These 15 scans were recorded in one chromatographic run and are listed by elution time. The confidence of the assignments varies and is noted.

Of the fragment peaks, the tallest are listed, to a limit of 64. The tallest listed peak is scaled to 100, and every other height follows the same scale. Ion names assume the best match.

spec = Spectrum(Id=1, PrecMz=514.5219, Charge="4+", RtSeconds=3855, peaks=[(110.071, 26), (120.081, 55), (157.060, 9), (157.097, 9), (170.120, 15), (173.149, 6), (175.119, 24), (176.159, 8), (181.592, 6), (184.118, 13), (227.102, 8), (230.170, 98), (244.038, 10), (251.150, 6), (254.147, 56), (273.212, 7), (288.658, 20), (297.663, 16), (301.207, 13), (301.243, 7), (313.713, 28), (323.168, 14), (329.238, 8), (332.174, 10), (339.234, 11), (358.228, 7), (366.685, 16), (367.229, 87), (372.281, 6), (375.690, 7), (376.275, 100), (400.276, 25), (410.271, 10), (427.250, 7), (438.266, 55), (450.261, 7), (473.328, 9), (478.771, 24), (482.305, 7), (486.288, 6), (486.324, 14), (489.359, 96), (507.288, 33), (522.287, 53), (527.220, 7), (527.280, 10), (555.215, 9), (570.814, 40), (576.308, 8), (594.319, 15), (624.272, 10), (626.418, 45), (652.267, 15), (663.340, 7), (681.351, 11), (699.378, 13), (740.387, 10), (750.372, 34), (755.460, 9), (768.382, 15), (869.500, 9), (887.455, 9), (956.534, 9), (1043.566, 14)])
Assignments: 110.071 Imm-H; 120.081 Imm-F; 157.060 int. S(-h2o)S; 184.118 b1^2; 230.170 whole tag; 251.150 int. HL; 254.147 b3^2; 288.658 b4-H2O^2; 297.663 b4^2; 313.713 y3^2; 332.174 b5-H2O^2; 339.234 a1; 367.229 b1; 375.690 b6-H2O^2; 376.275 y1; 410.271 a2; 438.266 b2; 450.261 y6^2; 478.771 y7^2; 489.359 y2; 507.288 b3; 522.287 y8^2; 570.814 y9^2; 576.308 b4-H2O; 594.319 b4; 626.418 y3; 663.340 b5-H2O; 681.351 b5; 740.387 a6; 750.372 b6-H2O; 755.460 y4; 768.382 b6; 956.534 y7; 1043.566 y8
Interpretation: (tmt)-HAS(-h2o)SSSFPSGGSEHLK(tmt)
Conf.: favoured, 75%
Close rivals: (tmt)-HASS(-h2o)SSFPSGGSEHLK(tmt) (outside chance, 15%)
The doubt is over which residue is modified.
Observed mass: 2054.058 Da

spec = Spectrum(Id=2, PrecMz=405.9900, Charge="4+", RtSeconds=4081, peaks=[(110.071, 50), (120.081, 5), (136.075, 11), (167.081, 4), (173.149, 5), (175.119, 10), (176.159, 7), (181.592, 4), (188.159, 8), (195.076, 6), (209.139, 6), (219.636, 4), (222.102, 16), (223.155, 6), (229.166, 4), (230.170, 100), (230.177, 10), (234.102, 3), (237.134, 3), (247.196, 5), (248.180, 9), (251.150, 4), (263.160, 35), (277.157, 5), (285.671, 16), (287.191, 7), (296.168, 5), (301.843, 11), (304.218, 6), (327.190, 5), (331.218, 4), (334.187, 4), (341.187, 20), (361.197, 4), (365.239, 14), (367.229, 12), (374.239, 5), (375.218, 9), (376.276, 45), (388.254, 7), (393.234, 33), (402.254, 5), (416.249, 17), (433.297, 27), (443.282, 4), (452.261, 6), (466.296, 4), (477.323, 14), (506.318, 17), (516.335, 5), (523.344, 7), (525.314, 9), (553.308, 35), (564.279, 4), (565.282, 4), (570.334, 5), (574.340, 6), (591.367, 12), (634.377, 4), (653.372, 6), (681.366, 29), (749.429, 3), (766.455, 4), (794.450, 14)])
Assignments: 110.071 Imm-H; 230.170 whole tag; 277.157 b2^2; 341.187 b3^2; 376.276 y1; 388.254 a1; 416.249 b1; 477.323 y2; 525.314 a2; 553.308 b2; 574.340 y3-NH3; 591.367 y3; 653.372 a3; 681.366 b3; 766.455 a4; 794.450 b4
Interpretation: (tmt)-WHQLHVNTK(tmt)
Conf.: secure, 99%
Mods: a TMT 6/10/11-plex tag on the N-terminus and a TMT 6/10/11-plex tag on K9
Elemental formula: C69[13C]8H119N19[15N]2O17
Observed mass: 1619.931 Da

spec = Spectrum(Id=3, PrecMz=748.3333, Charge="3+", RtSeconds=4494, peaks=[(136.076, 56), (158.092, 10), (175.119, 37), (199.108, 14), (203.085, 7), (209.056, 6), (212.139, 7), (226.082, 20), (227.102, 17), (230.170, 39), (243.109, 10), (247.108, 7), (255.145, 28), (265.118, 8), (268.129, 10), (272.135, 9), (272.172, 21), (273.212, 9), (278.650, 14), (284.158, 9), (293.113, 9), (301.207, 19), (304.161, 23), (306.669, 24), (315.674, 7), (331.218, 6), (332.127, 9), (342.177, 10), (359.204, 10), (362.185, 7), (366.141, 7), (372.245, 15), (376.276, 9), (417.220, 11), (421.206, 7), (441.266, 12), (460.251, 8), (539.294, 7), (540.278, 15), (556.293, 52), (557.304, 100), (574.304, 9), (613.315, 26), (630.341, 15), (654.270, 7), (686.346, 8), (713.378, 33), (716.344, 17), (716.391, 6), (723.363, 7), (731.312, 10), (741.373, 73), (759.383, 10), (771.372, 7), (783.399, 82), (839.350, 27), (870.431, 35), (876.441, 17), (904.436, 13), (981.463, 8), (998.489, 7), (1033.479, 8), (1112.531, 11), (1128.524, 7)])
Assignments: 136.076 Imm-Y; 158.092 y1-NH3; 175.119 y1; 199.108 int. PT; 227.102 int. PE; 230.170 whole tag; 243.109 int. NQ; 255.145 y2-NH3; 265.118 int. YE-CO; 272.172 y2; 273.212 a1; 293.113 int. YE; 301.207 b1; 342.177 y3-NH3; 359.204 y3; 372.245 b2; 441.266 b3-H3PO4; 460.251 y4; 539.294 y5-H2O; 540.278 y5-NH3; 556.293 b4-H3PO4; 557.304 y5; 613.315 b5-H3PO4; 654.270 b4; 686.346 y6; 741.373 b6-H3PO4; 783.399 y7; 839.350 b6; 870.431 y8; 904.436 b7-H3PO4; 981.463 y9-NH3; 998.489 y9; 1033.479 b8-H3PO4; 1112.531 y10
Interpretation: (tmt)-AAS(ph)DGQYENQSPEPTSPR
Conf.: secure, 99%
Mods: a TMT 6/10/11-plex tag on the N-terminus and phosphorylation on S3
Elemental formula: C87[13C]4H141N25[15N]O38P
Observed mass: 2241.978 Da

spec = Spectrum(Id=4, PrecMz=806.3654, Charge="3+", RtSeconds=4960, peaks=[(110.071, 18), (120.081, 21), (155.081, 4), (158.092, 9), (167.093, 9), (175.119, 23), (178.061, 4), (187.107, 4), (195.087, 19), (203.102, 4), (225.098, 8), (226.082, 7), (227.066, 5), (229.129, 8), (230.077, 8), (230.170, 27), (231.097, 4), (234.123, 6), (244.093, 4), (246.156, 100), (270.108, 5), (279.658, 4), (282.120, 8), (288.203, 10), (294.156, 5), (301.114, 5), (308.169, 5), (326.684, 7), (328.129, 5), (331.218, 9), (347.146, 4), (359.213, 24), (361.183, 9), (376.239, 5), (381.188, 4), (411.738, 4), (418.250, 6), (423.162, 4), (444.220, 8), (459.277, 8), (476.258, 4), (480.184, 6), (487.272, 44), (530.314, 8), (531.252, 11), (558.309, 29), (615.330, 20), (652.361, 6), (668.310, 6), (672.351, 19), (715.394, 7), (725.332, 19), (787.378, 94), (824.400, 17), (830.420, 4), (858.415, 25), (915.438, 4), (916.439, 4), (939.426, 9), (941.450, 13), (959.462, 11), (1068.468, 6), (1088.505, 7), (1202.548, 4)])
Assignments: 110.071 Imm-H; 120.081 Imm-F; 158.092 y1-NH3; 167.093 int. GH-CO; 175.119 y1; 195.087 int. GH; 203.102 int. TE-CO; 225.098 int. HS; 226.082 int. EN-H2O; 229.129 y2-NH3; 230.077 int. GGD; 230.170 whole tag; 231.097 int. TE; 244.093 int. EN; 246.156 y2; 270.108 int. T(-h2o)DA; 282.120 int. GHS; 294.156 int. VGH; 301.114 int. AGGD; 331.218 a1; 359.213 b1; 361.183 y3; 381.188 int. VGHS; 423.162 int. HST(-h2o)D; 444.220 y4; 459.277 a2; 487.272 b2; 530.314 a3; 531.252 y5; 558.309 b3; 615.330 b4; 668.310 y6; 672.351 b5; 725.332 y7; 787.378 b6; 824.400 y8; 830.420 a7; 858.415 b7; 939.426 y9; 941.450 b8-H2O; 959.462 b8; 1068.468 y10; 1088.505 b9; 1202.548 b10
Interpretation: (tmt)-EQAGGDATENFEDVGHST(-h2o)DAR
Conf.: favoured, 75%
Close rivals: (tmt)-EQAGGDATENFEDVGHS(-h2o)TDAR (outside chance, 10%); (tmt)-EQAGGDATENFEDVGHSTD(-h2o)AR (outside chance, 5%)
The doubt is over which residue is modified.
Observed mass: 2416.074 Da

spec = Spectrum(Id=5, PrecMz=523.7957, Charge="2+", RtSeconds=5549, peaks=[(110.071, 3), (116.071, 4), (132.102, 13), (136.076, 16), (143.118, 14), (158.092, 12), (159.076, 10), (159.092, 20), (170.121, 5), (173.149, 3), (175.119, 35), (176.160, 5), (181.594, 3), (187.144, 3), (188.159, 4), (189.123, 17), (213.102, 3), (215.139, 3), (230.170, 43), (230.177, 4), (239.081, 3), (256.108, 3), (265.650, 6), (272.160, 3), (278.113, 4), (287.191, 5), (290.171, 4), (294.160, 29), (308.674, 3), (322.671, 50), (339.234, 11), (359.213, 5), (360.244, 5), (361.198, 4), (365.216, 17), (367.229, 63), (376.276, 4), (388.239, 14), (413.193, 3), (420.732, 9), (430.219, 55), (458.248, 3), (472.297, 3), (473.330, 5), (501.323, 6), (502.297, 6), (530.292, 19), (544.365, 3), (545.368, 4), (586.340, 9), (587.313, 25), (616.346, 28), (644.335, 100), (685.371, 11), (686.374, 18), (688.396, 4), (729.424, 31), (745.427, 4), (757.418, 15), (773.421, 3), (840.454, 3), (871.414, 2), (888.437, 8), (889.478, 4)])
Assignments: 110.071 Imm-H; 132.102 y1; 136.076 Imm-Y; 159.076 int. TG; 187.144 int. LT-CO; 189.123 y2; 215.139 int. LT; 230.170 whole tag; 272.160 y3-H2O; 278.113 int. YGG; 290.171 y3; 322.671 b4^2; 339.234 a1; 367.229 b1; 420.732 b6-H2O^2; 458.248 b7^2; 502.297 a2; 530.292 b2; 587.313 b3; 644.335 b4; 729.424 a5; 757.418 b5; 840.454 b6-H2O
Interpretation: (tmt)-HYGGLTGL
Conf.: secure, 99%
Mods: a TMT 6/10/11-plex tag on the N-terminus
Elemental formula: C45[13C]4H76N11[15N]O13
Observed mass: 1045.577 Da

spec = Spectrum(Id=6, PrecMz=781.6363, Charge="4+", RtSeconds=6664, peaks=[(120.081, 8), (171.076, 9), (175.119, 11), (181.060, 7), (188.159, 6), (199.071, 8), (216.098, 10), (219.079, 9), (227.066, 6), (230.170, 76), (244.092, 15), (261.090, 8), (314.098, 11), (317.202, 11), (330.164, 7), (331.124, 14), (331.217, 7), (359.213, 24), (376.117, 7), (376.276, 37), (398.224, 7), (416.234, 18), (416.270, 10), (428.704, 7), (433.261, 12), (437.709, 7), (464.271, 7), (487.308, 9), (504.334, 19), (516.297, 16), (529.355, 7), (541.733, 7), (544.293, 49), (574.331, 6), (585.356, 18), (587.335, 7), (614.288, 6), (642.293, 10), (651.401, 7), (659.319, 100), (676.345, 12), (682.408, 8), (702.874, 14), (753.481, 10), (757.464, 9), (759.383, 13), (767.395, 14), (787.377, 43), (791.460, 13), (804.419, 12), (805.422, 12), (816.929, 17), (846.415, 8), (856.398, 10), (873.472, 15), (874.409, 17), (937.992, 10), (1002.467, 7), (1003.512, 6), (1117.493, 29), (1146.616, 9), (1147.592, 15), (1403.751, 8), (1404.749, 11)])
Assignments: 216.098 int. QS; 230.170 whole tag; 244.092 int. QD; 261.090 int. ME; 330.164 int. VET; 331.124 int. DQS; 331.217 a1; 359.213 b1; 376.117 int. DME; 376.276 y1; 398.224 b2-H2O; 416.234 b2; 487.308 y2-NH3; 504.334 y2; 516.297 a3; 544.293 b3; 642.293 b4-NH3; 659.319 b4; 759.383 a5; 787.377 b5; 846.415 a6; 856.398 b6-H2O; 874.409 b6; 1002.467 b7; 1003.512 y16^2; 1117.493 b8; 1404.749 y11
Interpretation: (tmt)-EGQDQSQDMELVETRP(ox)SGDGTLQK(tmt) at M+1
Conf.: probable, 95%
Mods: a TMT 6/10/11-plex tag on the N-terminus, oxidation on P16 and a TMT 6/10/11-plex tag on K24
Elemental formula: C122[13C]8H214N34[15N]2O50S
Observed mass: 3122.516 Da (M+1 peak)

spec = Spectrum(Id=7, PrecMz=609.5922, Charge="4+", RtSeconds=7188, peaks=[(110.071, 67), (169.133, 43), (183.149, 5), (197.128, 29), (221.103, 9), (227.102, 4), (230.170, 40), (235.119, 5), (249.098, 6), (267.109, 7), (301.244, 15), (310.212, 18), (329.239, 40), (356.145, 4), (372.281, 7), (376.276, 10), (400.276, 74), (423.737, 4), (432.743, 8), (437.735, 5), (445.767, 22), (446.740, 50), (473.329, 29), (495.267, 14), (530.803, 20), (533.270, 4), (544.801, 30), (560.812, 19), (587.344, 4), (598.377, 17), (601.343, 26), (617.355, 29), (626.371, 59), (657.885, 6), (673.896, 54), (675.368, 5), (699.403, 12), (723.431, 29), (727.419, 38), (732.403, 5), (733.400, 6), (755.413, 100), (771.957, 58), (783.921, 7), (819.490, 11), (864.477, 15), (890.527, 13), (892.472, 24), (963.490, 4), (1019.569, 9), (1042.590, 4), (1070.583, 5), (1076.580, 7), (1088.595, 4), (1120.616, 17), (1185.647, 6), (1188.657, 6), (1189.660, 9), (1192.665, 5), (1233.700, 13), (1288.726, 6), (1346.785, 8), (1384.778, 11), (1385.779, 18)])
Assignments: none
Interpretation: none found
Observed mass: 2434.340 Da

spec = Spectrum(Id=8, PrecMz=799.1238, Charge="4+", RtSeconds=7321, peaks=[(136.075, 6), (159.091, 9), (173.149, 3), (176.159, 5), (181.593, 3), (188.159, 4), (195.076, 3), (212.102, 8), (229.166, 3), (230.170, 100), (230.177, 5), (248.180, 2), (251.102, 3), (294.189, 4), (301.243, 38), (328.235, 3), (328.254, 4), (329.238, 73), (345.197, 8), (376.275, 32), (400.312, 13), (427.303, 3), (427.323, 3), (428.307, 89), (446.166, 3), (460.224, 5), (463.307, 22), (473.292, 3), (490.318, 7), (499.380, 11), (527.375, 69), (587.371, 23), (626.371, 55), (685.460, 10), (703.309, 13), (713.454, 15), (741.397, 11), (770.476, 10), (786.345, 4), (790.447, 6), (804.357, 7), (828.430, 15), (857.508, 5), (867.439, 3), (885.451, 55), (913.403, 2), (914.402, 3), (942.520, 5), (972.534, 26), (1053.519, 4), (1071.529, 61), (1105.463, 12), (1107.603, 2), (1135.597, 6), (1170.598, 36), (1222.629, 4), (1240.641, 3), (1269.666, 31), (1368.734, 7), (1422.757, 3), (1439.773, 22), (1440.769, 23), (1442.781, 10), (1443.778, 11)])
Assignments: 136.075 Imm-Y; 159.091 Imm-W; 230.170 whole tag; 294.189 y3^2; 345.197 b1; 376.275 y1; 460.224 b2; 473.292 y2-NH3; 490.318 y2; 587.371 y3; 703.309 b4; 786.345 b5-H2O; 804.357 b5; 942.520 y7; 1105.463 b7
Interpretation: (tmt)-N(deam)DQDTWDYTNPNLSGQGDPGSNPNK(tmt)
Conf.: probable, 90%
Mods: a TMT 6/10/11-plex tag on the N-terminus, deamidation on N1 and a TMT 6/10/11-plex tag on K25
Elemental formula: C129[13C]8H203N35[15N]2O51
Observed mass: 3192.466 Da

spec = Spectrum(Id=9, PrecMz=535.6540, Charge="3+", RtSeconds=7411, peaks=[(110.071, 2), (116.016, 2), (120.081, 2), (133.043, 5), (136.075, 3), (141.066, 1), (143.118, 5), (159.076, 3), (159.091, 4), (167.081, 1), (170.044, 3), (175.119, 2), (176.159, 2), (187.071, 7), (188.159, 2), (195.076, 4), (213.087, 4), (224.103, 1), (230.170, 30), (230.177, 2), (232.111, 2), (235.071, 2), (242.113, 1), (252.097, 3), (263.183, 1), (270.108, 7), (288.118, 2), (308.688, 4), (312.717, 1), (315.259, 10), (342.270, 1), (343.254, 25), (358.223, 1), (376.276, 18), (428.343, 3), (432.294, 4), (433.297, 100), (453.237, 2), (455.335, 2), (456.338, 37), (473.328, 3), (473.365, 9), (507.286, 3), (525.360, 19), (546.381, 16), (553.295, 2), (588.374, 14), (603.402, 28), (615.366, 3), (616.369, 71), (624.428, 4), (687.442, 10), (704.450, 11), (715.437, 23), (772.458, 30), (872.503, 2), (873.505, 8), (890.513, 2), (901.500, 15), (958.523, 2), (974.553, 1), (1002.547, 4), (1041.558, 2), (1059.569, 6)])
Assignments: 133.043 Imm-C(cam); 141.066 int. TG-H2O; 159.076 int. TG; 187.071 int. GE; 230.170 whole tag; 270.108 int. GET-H2O; 288.118 int. GET; 315.259 a1; 343.254 b1; 376.276 y1; 428.343 a2; 433.297 y2; 456.338 b2; 546.381 y3; 588.374 a3; 603.402 y4; 616.369 b3; 687.442 a4; 704.450 y5; 715.437 b4; 772.458 b5; 872.503 y7-H2O; 873.505 a6; 890.513 y7; 901.500 b6; 974.553 a7; 1002.547 b7; 1041.558 b8-H2O; 1059.569 b8
Interpretation: (tmt)-ILC(cam)VGETGIGK(tmt)
Conf.: probable, 85%
Close rivals: (tmt)-ILC(cam)VGETGLGK(tmt) (outside chance, 10%)
The sequence fits with Ile and with Leu.
Mods: a TMT 6/10/11-plex tag on the N-terminus, carbamidomethylation on C3 and a TMT 6/10/11-plex tag on K11
Elemental formula: C65[13C]8H127N15[15N]2O20S
Observed mass: 1603.940 Da

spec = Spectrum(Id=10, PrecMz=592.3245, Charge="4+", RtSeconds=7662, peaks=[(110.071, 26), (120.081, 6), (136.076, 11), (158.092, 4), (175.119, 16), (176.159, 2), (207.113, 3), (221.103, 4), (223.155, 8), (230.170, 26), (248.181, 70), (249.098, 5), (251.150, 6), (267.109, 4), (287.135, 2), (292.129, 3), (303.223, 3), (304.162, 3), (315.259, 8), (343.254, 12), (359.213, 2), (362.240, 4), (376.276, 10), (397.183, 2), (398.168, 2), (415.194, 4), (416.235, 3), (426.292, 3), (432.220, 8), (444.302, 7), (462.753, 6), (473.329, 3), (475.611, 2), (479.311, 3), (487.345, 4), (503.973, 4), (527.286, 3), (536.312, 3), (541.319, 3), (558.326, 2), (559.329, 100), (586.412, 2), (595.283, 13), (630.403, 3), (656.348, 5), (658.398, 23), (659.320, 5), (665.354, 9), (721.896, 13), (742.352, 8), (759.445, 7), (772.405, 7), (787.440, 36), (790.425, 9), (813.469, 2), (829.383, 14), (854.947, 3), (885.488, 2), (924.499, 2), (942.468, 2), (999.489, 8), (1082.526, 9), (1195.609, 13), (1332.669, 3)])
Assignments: 110.071 Imm-H; 120.081 Imm-F; 136.076 Imm-Y; 158.092 y1-NH3; 175.119 y1; 230.170 whole tag; 287.135 y2-NH3; 304.162 y2; 398.168 int. SFY; 415.194 y6^2; 432.220 y3; 595.283 y4; 742.352 y5; 829.383 y6; 885.488 b14^2; 942.468 y7; 999.489 y8; 1082.526 y9-H2O; 1195.609 y10-H2O; 1332.669 y11-H2O
Interpretation: (tmt)-ARITDVEHITGLSFYQER at M+2
Conf.: probable, 90%
Mods: a TMT 6/10/11-plex tag on the N-terminus
Elemental formula: C102[13C]4H167N28[15N]O32
Observed mass: 2365.269 Da (M+2 peak)

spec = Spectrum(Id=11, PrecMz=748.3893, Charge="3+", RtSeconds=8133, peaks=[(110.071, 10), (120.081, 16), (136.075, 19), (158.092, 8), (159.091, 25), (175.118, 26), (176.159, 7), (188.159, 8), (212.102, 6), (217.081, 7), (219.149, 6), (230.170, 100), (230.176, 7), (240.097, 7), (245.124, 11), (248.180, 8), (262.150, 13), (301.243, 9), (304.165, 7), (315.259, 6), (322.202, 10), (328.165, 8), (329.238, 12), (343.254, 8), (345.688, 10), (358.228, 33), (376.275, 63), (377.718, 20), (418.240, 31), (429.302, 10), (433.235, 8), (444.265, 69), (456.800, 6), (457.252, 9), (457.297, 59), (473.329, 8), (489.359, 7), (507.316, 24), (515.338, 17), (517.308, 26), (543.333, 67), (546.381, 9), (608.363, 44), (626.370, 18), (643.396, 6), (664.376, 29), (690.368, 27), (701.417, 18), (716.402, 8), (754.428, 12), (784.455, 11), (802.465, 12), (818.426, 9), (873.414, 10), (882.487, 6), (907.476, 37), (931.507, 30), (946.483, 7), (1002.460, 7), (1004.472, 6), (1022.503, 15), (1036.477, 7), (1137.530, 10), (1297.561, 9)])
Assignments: 120.081 Imm-F; 230.170 whole tag; 358.228 b1; 376.275 y1; 429.302 a2; 457.297 b2; 507.316 y2; 608.363 y3; 701.417 b4; 784.455 b5-H2O; 802.465 b5; 931.507 b6
Interpretation: (tmt)-QVPFTEMSEENITMK(tmt) at M+1
Conf.: secure, 99%
Mods: a TMT 6/10/11-plex tag on the N-terminus and a TMT 6/10/11-plex tag on K15
Elemental formula: C92[13C]8H162N20[15N]2O31S2
Observed mass: 2242.146 Da (M+1 peak)

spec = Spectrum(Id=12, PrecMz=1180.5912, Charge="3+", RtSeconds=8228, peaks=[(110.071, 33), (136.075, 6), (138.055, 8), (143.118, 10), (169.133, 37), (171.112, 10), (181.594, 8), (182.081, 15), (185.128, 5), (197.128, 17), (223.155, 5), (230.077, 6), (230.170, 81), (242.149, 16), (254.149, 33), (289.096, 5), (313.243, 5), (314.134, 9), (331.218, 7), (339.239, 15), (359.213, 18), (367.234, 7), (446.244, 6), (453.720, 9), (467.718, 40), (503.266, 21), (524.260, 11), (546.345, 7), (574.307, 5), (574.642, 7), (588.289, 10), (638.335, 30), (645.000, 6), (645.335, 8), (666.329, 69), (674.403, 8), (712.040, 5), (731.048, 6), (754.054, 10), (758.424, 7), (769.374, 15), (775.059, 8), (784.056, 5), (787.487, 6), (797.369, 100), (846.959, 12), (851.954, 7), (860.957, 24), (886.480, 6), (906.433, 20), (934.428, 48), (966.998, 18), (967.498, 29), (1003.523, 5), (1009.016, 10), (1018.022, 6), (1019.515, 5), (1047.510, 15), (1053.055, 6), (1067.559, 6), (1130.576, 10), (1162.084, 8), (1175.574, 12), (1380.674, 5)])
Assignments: 110.071 Imm-H; 136.075 Imm-Y; 143.118 int. GL-CO; 169.133 int. PV-CO; 171.112 int. GL; 182.081 y1; 185.128 int. AL; 197.128 int. PV; 230.077 int. ND; 230.170 whole tag; 242.149 int. IQ; 254.149 int. PVG; 289.096 int. GC(cam)A; 314.134 int. PDT; 331.218 a1; 359.213 b1; 367.234 int. PVGL; 446.244 b2; 467.718 b6^2; 503.266 b3; 524.260 b7^2; 546.345 int. STK(tmt); 588.289 b8^2; 638.335 a4; 666.329 b4; 674.403 int. QSTK(tmt); 769.374 a5; 797.369 b5; 851.954 b11-H2O^2; 860.957 b11^2; 906.433 a6; 934.428 b6; 966.998 b13^2; 967.498 b13^2 13C; 1009.016 b14-NH3^2; 1019.515 a7; 1047.510 b7; 1130.576 y20-H2O^2; 1175.574 b8
Interpretation: (tmt)-ESGYMHIQSTK(tmt)PDTVGC(cam)ALNDSPVGLAAY
Conf.: probable, 90%
Mods: a TMT 6/10/11-plex tag on the N-terminus, a TMT 6/10/11-plex tag on K11 and carbamidomethylation on C17
Elemental formula: C148[13C]8H245N37[15N]2O50S2
Observed mass: 3538.752 Da

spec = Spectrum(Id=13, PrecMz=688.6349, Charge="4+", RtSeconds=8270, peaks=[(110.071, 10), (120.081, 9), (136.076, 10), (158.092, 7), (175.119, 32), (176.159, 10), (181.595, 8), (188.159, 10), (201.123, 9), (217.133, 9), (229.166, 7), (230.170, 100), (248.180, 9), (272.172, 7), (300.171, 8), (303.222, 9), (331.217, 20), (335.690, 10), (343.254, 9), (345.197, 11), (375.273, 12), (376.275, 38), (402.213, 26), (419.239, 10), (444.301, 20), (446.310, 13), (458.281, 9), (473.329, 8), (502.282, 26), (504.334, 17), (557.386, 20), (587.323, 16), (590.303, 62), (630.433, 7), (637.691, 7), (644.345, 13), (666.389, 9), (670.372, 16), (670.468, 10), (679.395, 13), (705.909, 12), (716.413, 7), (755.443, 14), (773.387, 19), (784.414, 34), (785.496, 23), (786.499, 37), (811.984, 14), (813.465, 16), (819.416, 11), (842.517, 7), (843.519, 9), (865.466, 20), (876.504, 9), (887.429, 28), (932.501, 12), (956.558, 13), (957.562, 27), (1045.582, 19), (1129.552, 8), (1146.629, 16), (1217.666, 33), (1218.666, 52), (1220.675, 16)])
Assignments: none
Interpretation: unidentified
Observed mass: 2750.510 Da

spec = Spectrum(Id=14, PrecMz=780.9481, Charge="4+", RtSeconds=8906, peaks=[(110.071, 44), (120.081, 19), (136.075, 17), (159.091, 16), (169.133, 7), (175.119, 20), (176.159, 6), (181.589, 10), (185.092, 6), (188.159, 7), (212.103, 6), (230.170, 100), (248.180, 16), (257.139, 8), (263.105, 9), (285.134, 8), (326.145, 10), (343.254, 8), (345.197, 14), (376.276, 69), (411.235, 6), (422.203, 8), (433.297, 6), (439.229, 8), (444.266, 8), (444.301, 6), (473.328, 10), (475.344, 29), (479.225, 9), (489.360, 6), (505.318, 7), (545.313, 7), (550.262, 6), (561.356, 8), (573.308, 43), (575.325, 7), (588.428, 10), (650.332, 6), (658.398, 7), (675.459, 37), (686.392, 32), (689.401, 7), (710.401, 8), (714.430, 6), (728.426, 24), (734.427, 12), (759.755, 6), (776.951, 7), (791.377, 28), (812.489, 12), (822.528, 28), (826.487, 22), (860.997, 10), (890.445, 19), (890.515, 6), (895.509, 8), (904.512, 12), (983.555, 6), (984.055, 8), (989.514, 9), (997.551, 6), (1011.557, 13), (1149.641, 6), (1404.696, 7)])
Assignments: 110.071 Imm-H; 120.081 Imm-F; 159.091 Imm-W; 230.170 whole tag; 257.139 int. HF-CO; 285.134 int. HF; 345.197 b1; 376.276 y1; 444.266 b2; 475.344 y2; 545.313 a3; 573.308 b3; 588.428 y3; 658.398 a4; 675.459 y4; 686.392 b4; 728.426 b9^2; 776.951 b10^2; 822.528 y5; 826.487 b11^2; 860.997 b12^2; 895.509 b13-H2O^2; 904.512 b13^2; 983.555 a7; 997.551 b14^2; 1011.557 b7
Interpretation: (tmt)-DVEIPLDSK(tmt)PVS(-h2o)SWPAHFSIVK(tmt)
Conf.: favoured, 75%
Close rivals: (tmt)-DVEIPLDSK(tmt)PVSS(-h2o)WPAHFSIVK(tmt) (outside chance, 15%)
The doubt is over which residue is modified.
Observed mass: 3119.763 Da

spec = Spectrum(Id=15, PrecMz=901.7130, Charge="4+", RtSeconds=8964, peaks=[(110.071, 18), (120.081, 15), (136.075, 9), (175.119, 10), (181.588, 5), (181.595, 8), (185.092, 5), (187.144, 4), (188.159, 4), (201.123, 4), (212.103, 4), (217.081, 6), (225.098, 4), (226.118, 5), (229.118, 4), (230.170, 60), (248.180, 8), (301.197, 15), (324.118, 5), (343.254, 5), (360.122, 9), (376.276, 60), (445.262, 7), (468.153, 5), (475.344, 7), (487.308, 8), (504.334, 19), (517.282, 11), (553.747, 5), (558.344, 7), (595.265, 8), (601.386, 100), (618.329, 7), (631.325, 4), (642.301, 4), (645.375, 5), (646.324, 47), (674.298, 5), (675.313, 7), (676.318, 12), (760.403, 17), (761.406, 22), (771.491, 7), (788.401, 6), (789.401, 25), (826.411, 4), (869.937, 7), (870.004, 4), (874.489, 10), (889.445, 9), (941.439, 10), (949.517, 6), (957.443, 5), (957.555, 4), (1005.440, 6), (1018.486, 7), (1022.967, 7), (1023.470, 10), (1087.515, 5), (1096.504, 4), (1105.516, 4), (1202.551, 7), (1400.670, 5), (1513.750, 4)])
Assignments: 110.071 Imm-H; 120.081 Imm-F; 201.123 int. LD-CO; 217.081 int. DT; 225.098 int. HS; 226.118 int. PQ; 229.118 int. LD; 230.170 whole tag; 301.197 y3^2; 360.122 int. PM(ox)D; 376.276 y1; 487.308 y2-NH3; 504.334 y2; 517.282 b3; 601.386 y3; 618.329 a4; 646.324 b4; 771.491 y5; 826.411 b6-CH4SO; 941.439 b7-CH4SO; 957.555 y7; 1005.440 b7; 1022.967 b17^2; 1023.470 b17^2 13C; 1096.504 b18^2; 1202.551 b20-NH3^2; 1400.670 b12-CH4SO; 1513.750 b13-CH4SO
Interpretation: (tmt)-GTEEPM(ox)DTTSAVIHSENFQTLLDAGLPQK(tmt)
Conf.: favoured, 70%
Close rivals: (tmt)-GTEEP(ox)MDTTSAVIHSENFQTLLDAGLPQK(tmt) (outside chance, 20%)
The doubt is over which residue is modified.
Observed mass: 3602.823 Da

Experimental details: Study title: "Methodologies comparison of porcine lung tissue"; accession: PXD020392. The sample is from Sus scrofa domesticus. Conditions of this sample: material: lung tissue; tmt mix: control and hydrogen sulfide inhalation lung samples; fraction: fraction 4. Enzyme: trypsin. The instrument was Orbitrap Fusion Lumos, and the fragmentation method was HCD.